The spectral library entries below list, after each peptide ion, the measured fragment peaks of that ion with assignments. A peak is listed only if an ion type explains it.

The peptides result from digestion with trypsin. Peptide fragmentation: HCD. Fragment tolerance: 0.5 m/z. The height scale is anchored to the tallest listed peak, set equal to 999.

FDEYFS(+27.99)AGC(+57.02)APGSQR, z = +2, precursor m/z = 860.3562
136.10 208 immonium Y
175.06 139 y1+
235.07 337 a2+
245.01 238 b2-H2O+
263.04 640 b2+
286.06 69 y2-NH3+
303.26 77 y2+
364.10 106 a3+
390.02 60 y3+
392.01 387 b3+
393.11 79 b3+ isotope
510.13 88 y10++
527.23 436 y5-NH3+ or a4+
544.26 707 y5+
545.10 109 y5+ isotope
555.24 100 b4+
598.20 60 y6-NH3+
615.19 161 y6+
775.34 233 y7+
832.33 897 y8+
833.29 193 y8+ isotope
903.36 436 y9+
904.34 177 y9+ isotope
1000.39 182 y10-H2O+
1018.38 981 y10+
1019.36 280 y10+ isotope
1165.47 999 y11+
1166.37 265 y11+ isotope
1328.44 190 y12+
1329.46 112 y12+ isotope
Confidence: 0.90

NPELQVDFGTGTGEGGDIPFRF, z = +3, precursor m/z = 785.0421
212.10 220 b2+
235.10 236 y3++
324.12 246 b3-NH3+
341.15 351 b3+
469.09 177 y3+
472.26 172 b8++
549.27 237 y4-NH3+
566.26 999 y4+
567.22 258 y4+ isotope
582.17 169 b5+
679.35 732 y5+
796.28 366 b7+
891.42 252 y8-NH3+
908.44 699 y8+
909.59 175 y8+ isotope
1094.48 200 y10+
Confidence: 0.99

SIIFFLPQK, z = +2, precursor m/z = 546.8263
120.06 160 immonium F
129.03 98 y1-H2O+
147.04 52 y1+
173.16 712 a2+
201.12 367 b2+
258.14 55 y2-NH3+
275.12 72 y2+
314.22 42 b3+
354.16 45 y3-H2O+
355.17 69 y3-NH3+
372.20 999 y3+
373.02 143 y3+ isotope
461.20 29 b4+
485.31 153 y4+
486.34 56 y4+ isotope
632.28 161 y5+
633.38 56 y5+ isotope
779.41 141 y6+
780.34 43 y6+ isotope
892.56 82 y7+
893.60 42 y7+ isotope
Confidence: 0.99

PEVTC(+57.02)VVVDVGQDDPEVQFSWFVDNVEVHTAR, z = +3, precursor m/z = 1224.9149
199.07 346 a2+
227.03 999 b2+
326.21 694 b3+
409.20 172 b4-H2O+
427.18 283 b4+
484.20 426 y4+
485.04 175 y4+ isotope
559.25 222 a5+
569.21 157 b5-H2O+
583.24 414 y5+
587.14 173 b5+
658.32 219 a6+
686.20 353 b6+
712.35 387 y6+
713.28 177 y6+ isotope
767.34 188 b7-H2O+
785.39 319 b7+
786.35 188 b7+ isotope
884.49 268 b8+
925.41 611 y8+
926.47 316 y8+ isotope
999.49 180 b9+
1040.47 485 y9+
1139.59 451 y10+
1140.47 283 y10+ isotope
1286.53 728 y11+
1287.61 465 y11+ isotope
1472.59 390 y12+
1473.58 249 y12+ isotope
1559.71 619 y13+
1560.67 362 y13+ isotope
1706.88 165 y14+
Confidence: 0.99